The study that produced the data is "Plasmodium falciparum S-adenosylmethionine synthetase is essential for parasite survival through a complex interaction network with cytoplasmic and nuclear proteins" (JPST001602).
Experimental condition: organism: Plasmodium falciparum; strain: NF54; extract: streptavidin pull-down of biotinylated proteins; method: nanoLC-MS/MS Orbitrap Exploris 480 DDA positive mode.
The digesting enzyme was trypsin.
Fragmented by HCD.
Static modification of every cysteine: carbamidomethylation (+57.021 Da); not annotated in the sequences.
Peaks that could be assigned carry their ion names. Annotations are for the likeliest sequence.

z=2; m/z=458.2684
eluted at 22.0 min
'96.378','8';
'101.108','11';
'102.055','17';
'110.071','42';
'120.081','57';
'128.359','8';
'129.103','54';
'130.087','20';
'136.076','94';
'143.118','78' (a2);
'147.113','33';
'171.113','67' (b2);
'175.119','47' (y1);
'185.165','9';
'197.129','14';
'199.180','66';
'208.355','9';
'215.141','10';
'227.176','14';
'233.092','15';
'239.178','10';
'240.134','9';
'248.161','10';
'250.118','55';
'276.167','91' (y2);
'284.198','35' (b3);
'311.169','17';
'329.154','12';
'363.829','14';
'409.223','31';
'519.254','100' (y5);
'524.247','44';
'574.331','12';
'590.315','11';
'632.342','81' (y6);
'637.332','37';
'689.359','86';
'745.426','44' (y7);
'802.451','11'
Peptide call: AVILGADTR - high, 99%
Molecular formula: C39H70N12O13
Precursor error: +4.1 ppm
Backbone bonds with an ion: 5 of 8
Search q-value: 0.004
Neutral mass: 914.522 Da
Peptide ends: one end was not made by the enzyme